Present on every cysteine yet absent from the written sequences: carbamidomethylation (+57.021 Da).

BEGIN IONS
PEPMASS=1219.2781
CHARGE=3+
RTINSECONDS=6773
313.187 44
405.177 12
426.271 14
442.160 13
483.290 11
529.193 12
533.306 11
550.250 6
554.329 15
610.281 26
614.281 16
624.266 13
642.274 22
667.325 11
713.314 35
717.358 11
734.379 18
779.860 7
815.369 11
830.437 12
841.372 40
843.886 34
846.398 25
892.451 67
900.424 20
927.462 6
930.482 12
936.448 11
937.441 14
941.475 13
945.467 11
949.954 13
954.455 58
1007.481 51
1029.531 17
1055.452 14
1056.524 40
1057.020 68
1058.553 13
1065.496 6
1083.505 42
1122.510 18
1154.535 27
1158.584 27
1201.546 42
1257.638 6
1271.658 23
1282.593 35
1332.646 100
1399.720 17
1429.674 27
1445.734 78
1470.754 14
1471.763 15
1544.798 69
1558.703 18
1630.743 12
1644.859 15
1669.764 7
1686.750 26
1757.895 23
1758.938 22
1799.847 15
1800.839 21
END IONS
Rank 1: YYDSLAQLEAQFEAGLVNVVLIPDN(+0.98)GTGGSWSLK
P(correct): 99%
Alternative assignments: none
Calculated monoisotopic mass: 3654.8094 Da; Precursor error: +0.9 ppm; Explained intensity: 68%; Taxon: Homo sapiens; Measured neutral mass: 3654.812 Da
Identified fragments:
| m/z | ion |
|---|---|
| 313.187 | internal LAQ |
| 405.177 | internal QFE |
| 426.271 | internal LAQL |
| 442.160 | b3 |
| 529.193 | b4 |
| 533.306 | y4 |
| 610.281 | y12++ |
| 614.281 | a5 |
| 624.266 | b5-H2O |
| 642.274 | b5 |
| 713.314 | b6 |
| 717.358 | y7-NH3 |
| 734.379 | y7 |
| 841.372 | b7 |
| 892.451 | y9 |
| 936.448 | b8-H2O |
| 937.441 | b8-NH3 |
| 954.455 | b8 |
| 1007.481 | y10 |
| 1065.496 | b9-H2O |
| 1083.505 | b9 |
| 1122.510 | y11 |
| 1154.535 | b10 |
| 1201.546 | y12-H2O |
| 1282.593 | b11 |
| 1332.646 | y13 |
| 1399.720 | y27-NH3++ |
| 1429.674 | b12 |
| 1445.734 | y14 |
| 1544.798 | y15 |
| 1558.703 | b13 |
| 1686.750 | b15 |
| 1757.895 | y17 |
| 1799.847 | b16 |
| 1800.839 | b16 M+1 |

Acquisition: Biological source: Homo sapiens. The sample: material: lung tissue; clinical group: adjacent non-malignant lung tissue; method: nanoLC-MS/MS, Q Exactive Plus, data-dependent, label-free. Enzyme used for proteolysis: trypsin. Note that fragmentation was by HCD.